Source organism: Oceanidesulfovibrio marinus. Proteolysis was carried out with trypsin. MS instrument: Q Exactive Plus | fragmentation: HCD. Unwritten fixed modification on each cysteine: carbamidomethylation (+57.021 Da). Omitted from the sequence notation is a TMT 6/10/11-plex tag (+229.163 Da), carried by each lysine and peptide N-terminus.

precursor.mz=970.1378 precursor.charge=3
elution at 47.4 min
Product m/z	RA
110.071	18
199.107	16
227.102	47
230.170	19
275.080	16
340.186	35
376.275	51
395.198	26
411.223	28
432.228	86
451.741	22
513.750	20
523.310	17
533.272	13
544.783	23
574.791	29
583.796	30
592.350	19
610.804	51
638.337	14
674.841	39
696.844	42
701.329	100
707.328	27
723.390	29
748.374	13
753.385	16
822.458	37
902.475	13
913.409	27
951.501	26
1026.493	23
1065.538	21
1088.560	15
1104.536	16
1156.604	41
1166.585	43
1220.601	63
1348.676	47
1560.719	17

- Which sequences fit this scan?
  #1 SDPGDPDICNLFPYHEVMTDK (99%)

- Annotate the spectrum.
  376.275 y1 | 592.350 y3 | 723.390 y4 | 822.458 y5 | 951.501 y6 | 1088.560 y7 | 544.783 y7++ | 1348.676 y9 | 674.841 y9++ | 748.374 y10++ | 1104.536 y16++ | 432.228 b2 | 701.329 b5 | 913.409 b7 | 1026.493 b8 | 1560.719 b12 | 275.080 int(CN) | 110.071 imm. H | 230.170 intact tag

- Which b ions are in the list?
  b2, b5, b7, b8 and b12.

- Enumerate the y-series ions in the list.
  y1, y3, y4, y5, y6, y7, y9, y10 and y16.

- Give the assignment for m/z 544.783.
  The ion observed at m/z 544.783 is y7++. It represents the last 7 residues (HEVMTDK), charge 2+.